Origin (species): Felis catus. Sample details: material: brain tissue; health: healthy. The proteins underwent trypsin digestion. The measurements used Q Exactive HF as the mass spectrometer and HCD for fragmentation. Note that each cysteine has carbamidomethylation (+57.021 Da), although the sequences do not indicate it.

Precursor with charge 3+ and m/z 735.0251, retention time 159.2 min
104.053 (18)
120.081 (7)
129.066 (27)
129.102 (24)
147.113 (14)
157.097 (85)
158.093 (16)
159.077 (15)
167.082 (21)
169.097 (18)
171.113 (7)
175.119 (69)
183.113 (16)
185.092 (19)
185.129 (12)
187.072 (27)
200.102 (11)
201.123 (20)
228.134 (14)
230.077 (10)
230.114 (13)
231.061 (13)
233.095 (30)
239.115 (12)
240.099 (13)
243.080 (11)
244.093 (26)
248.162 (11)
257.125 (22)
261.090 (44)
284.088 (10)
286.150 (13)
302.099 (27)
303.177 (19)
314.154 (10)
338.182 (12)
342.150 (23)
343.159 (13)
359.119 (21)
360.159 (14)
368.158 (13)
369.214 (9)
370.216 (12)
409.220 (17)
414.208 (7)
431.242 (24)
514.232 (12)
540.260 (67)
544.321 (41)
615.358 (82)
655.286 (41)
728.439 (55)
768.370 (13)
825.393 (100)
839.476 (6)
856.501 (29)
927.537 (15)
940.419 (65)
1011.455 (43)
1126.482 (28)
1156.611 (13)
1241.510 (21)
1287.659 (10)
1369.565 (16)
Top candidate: EMVATQQQMNDAQLALQQR
Match confidence: confident
Mods: none; Elemental formula: C89H151N29O32S2; Matched intensity: 34%; Bonds covered: 11 of 18; Protein match: NADH dehydrogenase [ubiquinone] 1 beta subcomplex subunit 7 (NDUFB7, A0ABI8AS26); Species: Felis catus; Precursor neutral mass: 2202.053 Da
Interpreted peaks: [(615.358, "y5"), (175.119, "y1"), (728.439, "y6"), (261.090, "b2"), (544.321, "y4"), (233.095, "a2"), (856.501, "y7"), (342.150, "b3-H2O"), (303.177, "y2"), (104.053, "M immonium"), (158.093, "y1-NH3"), (927.537, "y8"), (360.159, "b3"), (1156.611, "y10"), (286.150, "y2-NH3"), (514.232, "b5-H2O"), (243.080, "b2-H2O"), (1287.659, "y11"), (414.208, "y3-NH3"), (839.476, "y7-NH3")]
Probably co-isolated: VGADDADGIDMAYR/2 at m/z 734.82, with b2 157.097, b3 228.134, y2 338.182, b4 343.159, y3 409.220, y4 540.260, y5 655.286, y6 768.370, y7 825.393, y8 940.419, y9 1011.455, y10 1126.482, y11 1241.510, y13 1369.565